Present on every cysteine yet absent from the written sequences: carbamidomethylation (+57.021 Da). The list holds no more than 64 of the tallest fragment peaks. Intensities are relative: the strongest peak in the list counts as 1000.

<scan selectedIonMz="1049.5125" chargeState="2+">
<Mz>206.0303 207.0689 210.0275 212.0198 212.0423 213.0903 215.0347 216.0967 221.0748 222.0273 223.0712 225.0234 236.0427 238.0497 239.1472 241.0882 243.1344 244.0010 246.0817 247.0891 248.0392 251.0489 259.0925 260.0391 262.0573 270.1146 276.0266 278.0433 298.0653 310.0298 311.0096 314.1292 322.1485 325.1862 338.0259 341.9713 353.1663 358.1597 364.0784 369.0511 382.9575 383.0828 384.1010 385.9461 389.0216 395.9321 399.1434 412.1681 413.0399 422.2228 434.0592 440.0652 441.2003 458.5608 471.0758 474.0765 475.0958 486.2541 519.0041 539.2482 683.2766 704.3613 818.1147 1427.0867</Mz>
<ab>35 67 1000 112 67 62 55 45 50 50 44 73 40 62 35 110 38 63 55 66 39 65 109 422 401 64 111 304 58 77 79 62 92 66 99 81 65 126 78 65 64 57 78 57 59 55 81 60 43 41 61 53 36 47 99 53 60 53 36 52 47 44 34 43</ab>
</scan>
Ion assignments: 422.2228 y(4) | 259.0925 b(2) | 358.1597 b(3)
Possible sequences:
1. EEVVTNTVDDNLLAYTSSK [uncertain, 60%]
Neutral mass: 2097.010 Da

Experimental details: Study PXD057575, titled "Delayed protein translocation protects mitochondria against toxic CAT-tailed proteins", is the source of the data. Biological source: Saccharomyces cerevisiae. Recorded for this sample: material: cells; treatment: GFP-Trap pull-down of NS-mtGFP; medium: SLac-Ura with 0.5% galactose; time: 20 h growth; extract: on-bead tryptic digest. Protein digestion was performed with trypsin. Recorded on impact II. Charge deconvolution was applied to those fragments whose charge was readable.